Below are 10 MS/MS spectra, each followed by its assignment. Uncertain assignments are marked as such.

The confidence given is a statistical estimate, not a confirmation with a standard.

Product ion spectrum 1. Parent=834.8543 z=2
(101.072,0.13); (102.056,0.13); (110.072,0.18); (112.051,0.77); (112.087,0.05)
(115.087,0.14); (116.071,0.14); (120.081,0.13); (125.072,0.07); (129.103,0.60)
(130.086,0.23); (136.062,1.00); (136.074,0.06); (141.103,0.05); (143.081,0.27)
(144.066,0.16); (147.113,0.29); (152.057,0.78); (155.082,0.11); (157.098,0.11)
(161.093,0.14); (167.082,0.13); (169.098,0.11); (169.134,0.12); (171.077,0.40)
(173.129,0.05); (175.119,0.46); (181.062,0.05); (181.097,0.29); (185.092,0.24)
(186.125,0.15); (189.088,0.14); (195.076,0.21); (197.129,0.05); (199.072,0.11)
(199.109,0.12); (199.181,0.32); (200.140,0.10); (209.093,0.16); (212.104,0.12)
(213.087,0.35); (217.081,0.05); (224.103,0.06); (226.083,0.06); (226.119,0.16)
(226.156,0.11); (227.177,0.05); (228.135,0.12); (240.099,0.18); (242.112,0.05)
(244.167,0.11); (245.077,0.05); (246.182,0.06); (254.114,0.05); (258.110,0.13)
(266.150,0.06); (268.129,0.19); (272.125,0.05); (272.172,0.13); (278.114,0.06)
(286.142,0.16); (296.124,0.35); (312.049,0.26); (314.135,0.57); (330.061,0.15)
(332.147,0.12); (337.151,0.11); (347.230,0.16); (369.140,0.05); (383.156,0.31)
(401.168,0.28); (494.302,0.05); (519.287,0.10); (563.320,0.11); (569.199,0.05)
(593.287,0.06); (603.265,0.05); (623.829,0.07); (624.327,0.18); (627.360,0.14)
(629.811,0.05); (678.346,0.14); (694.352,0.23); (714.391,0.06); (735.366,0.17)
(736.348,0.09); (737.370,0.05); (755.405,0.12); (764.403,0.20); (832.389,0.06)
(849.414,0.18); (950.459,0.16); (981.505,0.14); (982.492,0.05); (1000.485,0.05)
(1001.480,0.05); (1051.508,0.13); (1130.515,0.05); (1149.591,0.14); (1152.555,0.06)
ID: [+42.0106]-TSTSTTTNGDS[+79.9663]FTVK, probability 0.99
Formula: C65H106N17O32P; Protein's organism: Neurospora crassa; Precursor neutral mass: 1667.694 Da
Fragment matches:
116.071	a1
120.081	immonium F
129.103	y1-H2O
130.086	y1-NH3
144.066	b1
147.113	y1
213.087	b2-H2O
246.182	y2
314.135	b3-H2O
332.147	b3
347.230	y3
401.168	b4-H2O
494.302	y4
563.320	y5-H3PO4
603.265	b6-H2O
678.346	y6-H3PO4
735.366	y7-H3PO4
849.414	y8-H3PO4
950.459	y9-H3PO4
1051.508	y10-H3PO4
1152.555	y11-H3PO4

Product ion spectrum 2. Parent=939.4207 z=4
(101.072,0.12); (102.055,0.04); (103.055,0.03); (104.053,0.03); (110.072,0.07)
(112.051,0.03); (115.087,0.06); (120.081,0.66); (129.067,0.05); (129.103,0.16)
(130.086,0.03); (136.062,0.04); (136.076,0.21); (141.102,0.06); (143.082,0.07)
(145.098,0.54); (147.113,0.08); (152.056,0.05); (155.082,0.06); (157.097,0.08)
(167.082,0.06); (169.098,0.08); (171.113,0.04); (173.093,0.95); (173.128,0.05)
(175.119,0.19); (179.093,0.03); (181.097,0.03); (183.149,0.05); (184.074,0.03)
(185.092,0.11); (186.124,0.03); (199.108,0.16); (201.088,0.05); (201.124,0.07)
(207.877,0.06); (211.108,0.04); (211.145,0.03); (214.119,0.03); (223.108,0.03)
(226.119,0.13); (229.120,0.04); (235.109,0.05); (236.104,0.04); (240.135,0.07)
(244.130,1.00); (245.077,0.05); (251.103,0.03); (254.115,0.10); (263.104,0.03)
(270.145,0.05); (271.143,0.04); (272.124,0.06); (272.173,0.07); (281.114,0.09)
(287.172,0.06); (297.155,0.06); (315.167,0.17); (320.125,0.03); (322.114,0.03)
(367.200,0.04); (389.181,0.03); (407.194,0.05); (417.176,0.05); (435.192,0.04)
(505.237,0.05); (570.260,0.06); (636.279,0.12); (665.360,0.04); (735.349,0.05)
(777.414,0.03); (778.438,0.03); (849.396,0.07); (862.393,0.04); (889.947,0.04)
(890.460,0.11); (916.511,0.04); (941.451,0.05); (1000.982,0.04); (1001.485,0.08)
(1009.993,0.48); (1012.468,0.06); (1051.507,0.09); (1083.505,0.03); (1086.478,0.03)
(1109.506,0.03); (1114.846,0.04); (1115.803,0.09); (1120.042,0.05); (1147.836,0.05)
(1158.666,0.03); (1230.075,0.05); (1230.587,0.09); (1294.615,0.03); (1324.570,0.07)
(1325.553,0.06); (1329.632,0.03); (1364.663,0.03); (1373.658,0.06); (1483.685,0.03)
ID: TAAAPSSYYSAQGYHT[+79.9663]PPRGQPSSSLYNVMSNER, probability 0.85
Formula: C158H237N46O57PS; Protein's organism: Neurospora crassa; Precursor neutral mass: 3753.654 Da
Fragment matches:
101.072	immonium Q
102.055	immonium E
104.053	immonium M
110.072	immonium H
115.087	internal AA-CO
136.076	immonium Y
141.102	internal AP-CO
143.082	internal AA
145.098	a2
155.082	b2-H2O
157.097	internal PS-CO
167.082	internal PS-H2O
169.098	internal AP
173.093	b2
173.128	internal SL-CO
175.119	y1
185.092	internal PS
186.124	internal NV-CO
201.124	internal SL
214.119	internal NV
223.108	internal SY-CO
226.119	b3-H2O
240.135	internal AAP
244.130	b3
251.103	internal SY
254.115	internal PSS-H2O
272.124	internal PSS
287.172	a4
297.155	b4-H2O
315.167	b4
435.192	internal PSSY
505.237	y4
636.279	y5
735.349	y6
849.396	y7
1000.982	y18-H2O 2+
1001.485	y18-NH3 2+
1009.993	y18 2+
1012.468	y8
1051.507	y19-H3PO4 2+
1120.042	y20-H3PO4 2+
1230.075	y22-H3PO4 2+
1230.587	y22-H3PO4 2+ iso1
1329.632	y24-H3PO4 2+
1483.685	y13

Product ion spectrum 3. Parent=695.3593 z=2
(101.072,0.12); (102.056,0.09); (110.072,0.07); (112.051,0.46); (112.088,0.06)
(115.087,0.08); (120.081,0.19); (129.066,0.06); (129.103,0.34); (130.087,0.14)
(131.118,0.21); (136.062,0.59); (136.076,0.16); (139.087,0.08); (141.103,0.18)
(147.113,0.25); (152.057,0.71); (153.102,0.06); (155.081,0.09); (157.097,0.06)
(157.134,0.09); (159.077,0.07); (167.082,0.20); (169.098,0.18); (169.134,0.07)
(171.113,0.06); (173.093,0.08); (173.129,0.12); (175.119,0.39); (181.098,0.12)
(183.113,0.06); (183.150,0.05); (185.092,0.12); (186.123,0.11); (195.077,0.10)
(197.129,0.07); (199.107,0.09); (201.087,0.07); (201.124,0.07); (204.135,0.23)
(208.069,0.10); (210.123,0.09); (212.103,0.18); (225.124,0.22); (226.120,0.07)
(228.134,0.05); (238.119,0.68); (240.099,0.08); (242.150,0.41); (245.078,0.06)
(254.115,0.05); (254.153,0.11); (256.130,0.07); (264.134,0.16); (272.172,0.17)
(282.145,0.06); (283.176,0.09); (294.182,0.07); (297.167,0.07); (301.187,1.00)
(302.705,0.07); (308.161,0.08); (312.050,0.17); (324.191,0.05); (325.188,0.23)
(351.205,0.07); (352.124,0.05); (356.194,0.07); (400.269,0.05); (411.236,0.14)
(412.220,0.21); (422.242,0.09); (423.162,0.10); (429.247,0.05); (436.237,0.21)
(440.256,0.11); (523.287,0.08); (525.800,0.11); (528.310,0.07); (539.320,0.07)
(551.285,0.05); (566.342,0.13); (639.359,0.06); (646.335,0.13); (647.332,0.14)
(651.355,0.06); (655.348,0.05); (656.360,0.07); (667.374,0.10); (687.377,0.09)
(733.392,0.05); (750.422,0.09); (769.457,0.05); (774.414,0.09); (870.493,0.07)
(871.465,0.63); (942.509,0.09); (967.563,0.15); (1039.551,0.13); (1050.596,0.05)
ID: LQT[+79.9663]PTLQVQPGK, probability 0.99
Formula: C58H101N16O21P; Protein's organism: Neurospora crassa; Precursor neutral mass: 1388.704 Da
Fragment matches:
101.072	immonium Q
129.103	y1-H2O
130.087	y1-NH3
147.113	y1
186.123	y2-H2O
204.135	y2
225.124	b2-NH3
242.150	b2
283.176	y3-H2O
301.187	y3
325.188	b3-H3PO4
356.194	internal QVQ
411.236	y4-H2O
412.220	y4-NH3
422.242	b4-H3PO4
423.162	b3
429.247	y4
523.287	b5-H3PO4
525.800	y10-H3PO4 2+
528.310	y5
539.320	internal PTLQV
656.360	y6
667.374	internal PTLQVQ
769.457	y7
870.493	y8
967.563	y9
1050.596	y10-H3PO4

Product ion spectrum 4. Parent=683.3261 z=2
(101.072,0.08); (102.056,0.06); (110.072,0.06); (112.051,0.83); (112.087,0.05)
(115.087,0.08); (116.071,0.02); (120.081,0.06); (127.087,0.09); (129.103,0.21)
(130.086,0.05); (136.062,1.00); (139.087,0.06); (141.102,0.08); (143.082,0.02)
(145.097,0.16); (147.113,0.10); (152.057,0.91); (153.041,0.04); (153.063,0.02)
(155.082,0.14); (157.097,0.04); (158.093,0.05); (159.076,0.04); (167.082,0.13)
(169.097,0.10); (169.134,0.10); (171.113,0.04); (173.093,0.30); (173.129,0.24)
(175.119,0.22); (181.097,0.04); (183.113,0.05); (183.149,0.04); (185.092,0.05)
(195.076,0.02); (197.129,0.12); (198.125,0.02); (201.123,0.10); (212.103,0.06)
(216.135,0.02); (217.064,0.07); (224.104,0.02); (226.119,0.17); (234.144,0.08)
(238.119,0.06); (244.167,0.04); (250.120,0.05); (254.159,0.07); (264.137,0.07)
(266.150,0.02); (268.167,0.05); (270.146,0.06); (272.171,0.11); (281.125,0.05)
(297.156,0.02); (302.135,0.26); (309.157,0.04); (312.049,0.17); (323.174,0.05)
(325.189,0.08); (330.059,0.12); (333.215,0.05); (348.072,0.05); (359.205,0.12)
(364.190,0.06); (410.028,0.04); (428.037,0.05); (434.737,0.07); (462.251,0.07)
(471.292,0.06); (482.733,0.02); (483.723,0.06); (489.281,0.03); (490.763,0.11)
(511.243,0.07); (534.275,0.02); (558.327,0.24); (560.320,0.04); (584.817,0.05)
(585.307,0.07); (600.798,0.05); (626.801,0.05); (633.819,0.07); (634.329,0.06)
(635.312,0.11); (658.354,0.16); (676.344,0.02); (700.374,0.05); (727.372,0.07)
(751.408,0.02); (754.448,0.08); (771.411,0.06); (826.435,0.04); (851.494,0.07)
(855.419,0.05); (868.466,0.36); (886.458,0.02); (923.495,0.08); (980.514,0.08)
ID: TVM[+15.9949]S[+79.9663]PPVPQVSK, probability 0.90
Formula: C56H97N14O21PS; Protein's organism: Neurospora crassa; Precursor neutral mass: 1364.638 Da
Fragment matches:
101.072	immonium Q
129.103	y1-H2O
130.086	y1-NH3
147.113	y1
173.129	a2
183.113	b2-H2O
201.123	b2
216.135	y2-H2O
234.144	y2
333.215	y3
534.275	y10-H3PO4 2+
558.327	y5
634.329	precursor-H3PO4 2+
754.448	y7
851.494	y8

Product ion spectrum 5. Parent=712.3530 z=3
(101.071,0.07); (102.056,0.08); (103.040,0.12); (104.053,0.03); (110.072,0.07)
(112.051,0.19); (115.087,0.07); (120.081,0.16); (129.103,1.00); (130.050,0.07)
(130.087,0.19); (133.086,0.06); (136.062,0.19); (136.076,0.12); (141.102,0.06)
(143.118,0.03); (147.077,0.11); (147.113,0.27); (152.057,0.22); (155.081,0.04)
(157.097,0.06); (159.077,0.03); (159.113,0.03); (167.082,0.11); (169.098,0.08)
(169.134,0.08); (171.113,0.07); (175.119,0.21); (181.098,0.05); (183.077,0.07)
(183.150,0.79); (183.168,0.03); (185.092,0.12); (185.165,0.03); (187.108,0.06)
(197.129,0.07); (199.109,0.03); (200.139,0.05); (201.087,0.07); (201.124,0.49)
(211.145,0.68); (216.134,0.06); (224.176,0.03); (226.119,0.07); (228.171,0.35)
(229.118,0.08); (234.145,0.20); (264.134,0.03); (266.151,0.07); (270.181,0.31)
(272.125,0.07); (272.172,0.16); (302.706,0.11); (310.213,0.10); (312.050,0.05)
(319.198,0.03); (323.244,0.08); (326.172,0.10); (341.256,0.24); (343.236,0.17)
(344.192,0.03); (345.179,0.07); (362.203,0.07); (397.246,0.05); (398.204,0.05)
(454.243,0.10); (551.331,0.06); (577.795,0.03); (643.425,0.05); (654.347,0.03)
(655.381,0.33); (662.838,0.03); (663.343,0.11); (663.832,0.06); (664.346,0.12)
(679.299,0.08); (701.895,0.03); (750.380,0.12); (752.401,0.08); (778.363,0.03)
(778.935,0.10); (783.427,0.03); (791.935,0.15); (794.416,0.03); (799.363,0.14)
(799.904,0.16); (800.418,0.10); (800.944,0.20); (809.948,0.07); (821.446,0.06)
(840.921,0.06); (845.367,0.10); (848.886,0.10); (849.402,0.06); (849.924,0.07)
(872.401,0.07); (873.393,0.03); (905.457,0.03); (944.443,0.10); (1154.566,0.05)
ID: DIPLVSSSSSSRPS[+79.9663]PPVQSK, probability 0.75 or DIPLVSSS[+79.9663]SSSRPSPPVQSK, probability 0.05 or DIPLVSSSSSS[+79.9663]RPSPPVQSK, probability 0.05 or DIPLVSSSS[+79.9663]SSRPSPPVQSK, probability 0.05
Protein's organism: Neurospora crassa; Precursor neutral mass: 2134.037 Da
Fragment matches (best match):
101.071	immonium Q
129.103	y1-H2O
130.087	y1-NH3
147.113	y1
201.124	a2
216.134	y2-H2O
229.118	b2
234.145	y2
310.213	internal PLV
326.172	b3
344.192	y3-H2O
345.179	y3-NH3
362.203	y3
397.246	internal PLVS
655.381	y6
663.343	y13-H3PO4 2+
750.380	y15-H3PO4 2+
799.363	y15 2+
799.904	y16-H3PO4 2+
821.446	y8-H3PO4

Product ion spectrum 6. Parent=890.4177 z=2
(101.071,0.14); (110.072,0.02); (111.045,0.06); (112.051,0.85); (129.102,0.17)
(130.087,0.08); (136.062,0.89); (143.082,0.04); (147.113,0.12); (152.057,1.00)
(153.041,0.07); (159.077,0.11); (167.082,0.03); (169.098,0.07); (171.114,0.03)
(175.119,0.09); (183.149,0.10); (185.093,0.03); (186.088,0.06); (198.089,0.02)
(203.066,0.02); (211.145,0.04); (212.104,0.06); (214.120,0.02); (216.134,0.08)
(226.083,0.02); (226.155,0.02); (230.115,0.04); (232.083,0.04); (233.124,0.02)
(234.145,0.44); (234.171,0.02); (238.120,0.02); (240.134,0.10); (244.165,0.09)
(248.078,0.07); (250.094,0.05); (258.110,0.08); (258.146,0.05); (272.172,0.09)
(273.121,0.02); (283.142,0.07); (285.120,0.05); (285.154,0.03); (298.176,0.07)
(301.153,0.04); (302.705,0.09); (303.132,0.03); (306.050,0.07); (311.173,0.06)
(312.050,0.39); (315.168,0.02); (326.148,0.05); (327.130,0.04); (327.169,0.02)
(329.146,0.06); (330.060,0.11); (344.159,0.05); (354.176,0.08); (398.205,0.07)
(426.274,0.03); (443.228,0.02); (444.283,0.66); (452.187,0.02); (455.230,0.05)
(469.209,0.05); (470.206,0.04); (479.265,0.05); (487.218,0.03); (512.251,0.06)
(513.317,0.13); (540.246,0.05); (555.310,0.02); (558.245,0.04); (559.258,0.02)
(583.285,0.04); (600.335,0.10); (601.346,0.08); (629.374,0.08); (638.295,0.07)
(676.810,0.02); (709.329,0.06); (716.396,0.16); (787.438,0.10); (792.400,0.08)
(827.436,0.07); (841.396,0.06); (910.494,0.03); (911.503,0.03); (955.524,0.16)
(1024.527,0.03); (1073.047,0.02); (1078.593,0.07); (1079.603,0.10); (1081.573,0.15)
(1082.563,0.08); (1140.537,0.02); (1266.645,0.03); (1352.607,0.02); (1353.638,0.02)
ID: SGIGTGQGS[+79.9663]PAASGQPISK, probability 0.95
Formula: C70H119N22O30P; Protein's organism: Neurospora crassa; Precursor neutral mass: 1778.821 Da
Fragment matches:
101.071	immonium Q
129.102	y1-H2O
130.087	y1-NH3
147.113	y1
212.104	internal AAS-H2O
216.134	y2-H2O
230.115	internal AAS
234.145	y2
240.134	b3-H2O
258.146	b3
273.121	internal SGQ
283.142	internal GQP
298.176	internal PIS
315.168	b4
327.169	internal PAAS
344.159	internal GTGQ
398.205	b5-H2O
426.274	y4-H2O
444.283	y4
455.230	b6-H2O
512.251	internal PAASGQ
555.310	y5-NH3
583.285	b7-H2O
716.396	y7
787.438	y8
955.524	y10
1081.573	y12-H3PO4
1266.645	y14-H3PO4

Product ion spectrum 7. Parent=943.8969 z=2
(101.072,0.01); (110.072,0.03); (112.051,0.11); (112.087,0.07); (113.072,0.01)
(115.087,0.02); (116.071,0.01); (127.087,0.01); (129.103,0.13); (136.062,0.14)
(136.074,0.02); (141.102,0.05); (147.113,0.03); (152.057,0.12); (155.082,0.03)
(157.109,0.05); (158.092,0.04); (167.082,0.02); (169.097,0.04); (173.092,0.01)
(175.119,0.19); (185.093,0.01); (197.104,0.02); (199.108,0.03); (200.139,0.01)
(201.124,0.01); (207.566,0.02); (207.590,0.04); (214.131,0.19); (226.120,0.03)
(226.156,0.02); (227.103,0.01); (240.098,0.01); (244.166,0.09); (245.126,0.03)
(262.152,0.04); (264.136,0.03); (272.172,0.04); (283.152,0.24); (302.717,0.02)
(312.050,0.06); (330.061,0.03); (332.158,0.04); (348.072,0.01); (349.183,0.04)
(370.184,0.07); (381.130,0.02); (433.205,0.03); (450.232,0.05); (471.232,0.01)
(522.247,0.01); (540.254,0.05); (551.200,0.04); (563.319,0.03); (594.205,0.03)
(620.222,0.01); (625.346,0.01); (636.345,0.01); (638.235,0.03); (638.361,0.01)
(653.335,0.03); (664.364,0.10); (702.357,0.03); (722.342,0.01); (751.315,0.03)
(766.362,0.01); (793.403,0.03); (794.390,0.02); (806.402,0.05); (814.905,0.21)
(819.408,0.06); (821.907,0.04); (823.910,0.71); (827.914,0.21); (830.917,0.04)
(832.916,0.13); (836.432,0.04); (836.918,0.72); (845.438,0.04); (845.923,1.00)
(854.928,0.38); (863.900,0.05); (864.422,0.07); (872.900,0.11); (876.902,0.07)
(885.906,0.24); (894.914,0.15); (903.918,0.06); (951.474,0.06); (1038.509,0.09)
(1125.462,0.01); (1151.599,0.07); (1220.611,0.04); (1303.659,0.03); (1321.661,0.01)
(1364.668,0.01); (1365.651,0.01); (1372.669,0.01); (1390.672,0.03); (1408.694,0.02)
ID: RGS[+79.9663]STS[+79.9663]LSSAETLTSSR, probability 0.95
Formula: C67H121N23O36P2; Protein's organism: Neurospora crassa; Precursor neutral mass: 1885.779 Da
Fragment matches:
112.087	immonium R-NH3
157.109	y1-H2O
158.092	y1-NH3
175.119	y1
197.104	b2-NH3
214.131	b2
245.126	y2-NH3
262.152	y2
283.152	b3-H3PO4
332.158	y3-NH3
349.183	y3
370.184	b4-H3PO4
381.130	b3
433.205	y4-NH3
450.232	y4
471.232	b5-H3PO4
551.200	b5-H2O
563.319	y5
638.235	b6-H3PO4
664.364	y6
751.315	b7-H3PO4
793.403	y7
894.914	precursor-H3PO4 2+
951.474	y9
1038.509	y10
1125.462	b11-H3PO4
1151.599	y11
1220.611	y12-H3PO4
1321.661	y13-H3PO4
1408.694	y14-H3PO4

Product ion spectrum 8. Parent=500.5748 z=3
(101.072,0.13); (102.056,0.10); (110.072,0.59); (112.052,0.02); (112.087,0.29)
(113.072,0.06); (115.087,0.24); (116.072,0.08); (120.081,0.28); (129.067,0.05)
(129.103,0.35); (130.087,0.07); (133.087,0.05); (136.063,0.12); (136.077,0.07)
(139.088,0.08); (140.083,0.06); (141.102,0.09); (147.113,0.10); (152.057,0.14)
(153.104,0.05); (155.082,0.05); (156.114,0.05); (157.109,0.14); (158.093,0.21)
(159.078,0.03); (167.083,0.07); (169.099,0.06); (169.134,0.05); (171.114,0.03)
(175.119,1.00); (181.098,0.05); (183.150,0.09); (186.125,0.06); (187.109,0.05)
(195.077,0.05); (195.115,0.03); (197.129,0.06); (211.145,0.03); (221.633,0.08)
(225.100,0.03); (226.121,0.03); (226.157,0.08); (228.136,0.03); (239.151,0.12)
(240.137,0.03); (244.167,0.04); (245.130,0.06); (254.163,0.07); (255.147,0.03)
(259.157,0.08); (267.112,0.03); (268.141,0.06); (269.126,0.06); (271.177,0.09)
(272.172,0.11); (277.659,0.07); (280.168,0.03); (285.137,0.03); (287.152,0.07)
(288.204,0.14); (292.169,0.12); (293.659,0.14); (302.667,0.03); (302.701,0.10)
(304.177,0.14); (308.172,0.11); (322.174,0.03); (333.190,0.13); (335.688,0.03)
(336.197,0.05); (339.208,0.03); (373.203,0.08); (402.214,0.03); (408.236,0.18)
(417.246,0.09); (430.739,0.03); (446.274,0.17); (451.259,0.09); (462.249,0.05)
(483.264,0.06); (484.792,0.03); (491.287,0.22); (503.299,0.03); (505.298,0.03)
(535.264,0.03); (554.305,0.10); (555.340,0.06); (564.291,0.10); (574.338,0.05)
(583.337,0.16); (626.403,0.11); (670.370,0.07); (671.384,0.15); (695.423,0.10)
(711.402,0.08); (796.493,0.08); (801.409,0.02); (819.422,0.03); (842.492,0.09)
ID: RPPGSS[+79.9663]PASHLASR, probability 0.75 or RPPGS[+79.9663]SPASHLASR, probability 0.25
Protein's organism: Neurospora crassa; Precursor neutral mass: 1498.703 Da
Fragment matches (best match):
110.072	immonium H
112.087	immonium R-NH3
157.109	y1-H2O
158.093	y1-NH3
175.119	y1
245.130	y2-NH3
254.163	b2
292.169	y5 2+
333.190	y3
335.688	y6 2+
408.236	b4
446.274	y4
564.291	b6-H3PO4
583.337	y5
670.370	y6
819.422	b9-H3PO4

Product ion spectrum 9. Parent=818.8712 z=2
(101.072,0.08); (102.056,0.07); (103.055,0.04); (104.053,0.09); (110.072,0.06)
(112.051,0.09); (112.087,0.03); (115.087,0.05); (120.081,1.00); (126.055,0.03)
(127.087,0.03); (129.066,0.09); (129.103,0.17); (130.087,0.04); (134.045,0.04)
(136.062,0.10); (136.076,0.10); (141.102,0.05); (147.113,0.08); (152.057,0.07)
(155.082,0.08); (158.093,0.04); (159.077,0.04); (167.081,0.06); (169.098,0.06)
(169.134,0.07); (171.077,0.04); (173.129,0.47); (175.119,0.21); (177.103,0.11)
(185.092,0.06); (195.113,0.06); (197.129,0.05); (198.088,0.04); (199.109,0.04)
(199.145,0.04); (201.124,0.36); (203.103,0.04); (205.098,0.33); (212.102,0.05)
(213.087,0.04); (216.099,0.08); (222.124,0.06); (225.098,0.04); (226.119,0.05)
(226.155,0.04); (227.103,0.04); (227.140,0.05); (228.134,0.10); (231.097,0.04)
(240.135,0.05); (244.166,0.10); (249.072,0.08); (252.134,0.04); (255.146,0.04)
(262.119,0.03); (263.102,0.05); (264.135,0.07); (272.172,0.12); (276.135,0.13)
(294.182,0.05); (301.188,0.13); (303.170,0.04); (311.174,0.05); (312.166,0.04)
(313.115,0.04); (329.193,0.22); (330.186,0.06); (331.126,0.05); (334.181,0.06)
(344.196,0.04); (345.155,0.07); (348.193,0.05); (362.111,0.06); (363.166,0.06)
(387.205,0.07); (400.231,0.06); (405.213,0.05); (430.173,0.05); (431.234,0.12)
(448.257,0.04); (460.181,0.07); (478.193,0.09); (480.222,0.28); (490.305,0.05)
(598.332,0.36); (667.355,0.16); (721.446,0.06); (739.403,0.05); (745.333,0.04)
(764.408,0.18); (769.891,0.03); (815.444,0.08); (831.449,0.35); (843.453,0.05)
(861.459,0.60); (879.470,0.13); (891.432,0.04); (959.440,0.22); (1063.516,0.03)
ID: SLFGASDPPS[+79.9663]PTAGPR, probability 0.99
Formula: C68H106N19O26P; Protein's organism: Neurospora crassa; Precursor neutral mass: 1635.728 Da
Fragment matches:
101.072	internal GA-CO
112.087	immonium R-NH3
120.081	immonium F
127.087	internal GP-CO
129.066	internal GA
155.082	internal GP
158.093	y1-NH3
159.077	internal AS
173.129	a2
175.119	y1
177.103	internal FG-CO
185.092	internal DP-CO
195.113	internal PP
198.088	internal GAS-H2O
199.109	internal PT
201.124	b2
205.098	internal FG
213.087	internal DP
216.099	internal GAS
226.119	internal AGP
255.146	y2-NH3
272.172	y2
276.135	internal FGA
312.166	y3-NH3
329.193	y3
330.186	b3-H2O
331.126	internal GASD
348.193	b3
362.111	internal PPS[+79.9663]
363.166	internal FGAS
387.205	b4-H2O
400.231	y4
405.213	b4
431.234	y9-H3PO4 2+
480.222	y9 2+
598.332	y6
667.355	y7-H3PO4
764.408	y8-H3PO4
769.891	precursor-H3PO4 2+
861.459	y9-H3PO4
959.440	y9
1063.516	y11-H3PO4

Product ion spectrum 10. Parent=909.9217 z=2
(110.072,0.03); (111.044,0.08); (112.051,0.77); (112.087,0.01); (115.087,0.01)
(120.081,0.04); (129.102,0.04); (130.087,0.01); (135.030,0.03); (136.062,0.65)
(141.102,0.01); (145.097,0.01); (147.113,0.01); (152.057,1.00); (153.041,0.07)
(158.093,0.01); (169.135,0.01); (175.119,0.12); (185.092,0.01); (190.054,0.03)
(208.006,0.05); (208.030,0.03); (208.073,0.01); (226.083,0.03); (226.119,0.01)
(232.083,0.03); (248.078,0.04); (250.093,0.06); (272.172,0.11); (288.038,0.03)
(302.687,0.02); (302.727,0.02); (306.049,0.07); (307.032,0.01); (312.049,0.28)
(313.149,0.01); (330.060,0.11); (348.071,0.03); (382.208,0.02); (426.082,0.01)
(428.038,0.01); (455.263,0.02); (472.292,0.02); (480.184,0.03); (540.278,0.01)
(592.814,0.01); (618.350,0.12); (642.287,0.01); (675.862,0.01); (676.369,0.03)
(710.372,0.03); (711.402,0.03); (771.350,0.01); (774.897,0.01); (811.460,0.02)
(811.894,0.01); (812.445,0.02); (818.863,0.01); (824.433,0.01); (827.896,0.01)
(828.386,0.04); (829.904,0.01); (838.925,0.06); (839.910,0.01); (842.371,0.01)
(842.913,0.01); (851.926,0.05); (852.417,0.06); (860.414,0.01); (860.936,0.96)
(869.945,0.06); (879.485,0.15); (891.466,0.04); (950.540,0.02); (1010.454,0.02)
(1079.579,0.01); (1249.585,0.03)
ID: TAES[+79.9663]DREAPAPAAPVTR, probability 0.98
Formula: C72H120N23O30P; Protein's organism: Neurospora crassa; Precursor neutral mass: 1817.829 Da
Fragment matches:
112.087	immonium R-NH3
145.097	a2
158.093	y1-NH3
175.119	y1
455.263	y4-NH3
472.292	y4
618.350	y12 2+
642.287	b6-H3PO4
675.862	y13 2+
710.372	y14-H3PO4 2+
711.402	y7
774.897	y15-H3PO4 2+
842.371	b8-H3PO4
860.936	precursor-H3PO4 2+
950.540	y10
1010.454	b10-H3PO4
1079.579	y11
1249.585	b13-H3PO4

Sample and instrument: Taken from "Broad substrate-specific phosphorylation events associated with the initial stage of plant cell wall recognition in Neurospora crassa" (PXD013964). The biological material was derived from Neurospora crassa. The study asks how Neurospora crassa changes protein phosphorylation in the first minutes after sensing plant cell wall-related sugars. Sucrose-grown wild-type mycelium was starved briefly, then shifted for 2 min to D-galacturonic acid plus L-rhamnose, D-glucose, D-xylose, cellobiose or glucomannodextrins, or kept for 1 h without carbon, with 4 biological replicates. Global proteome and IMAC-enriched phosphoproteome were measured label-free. The digesting enzyme was trypsin. Recorded on Q Exactive.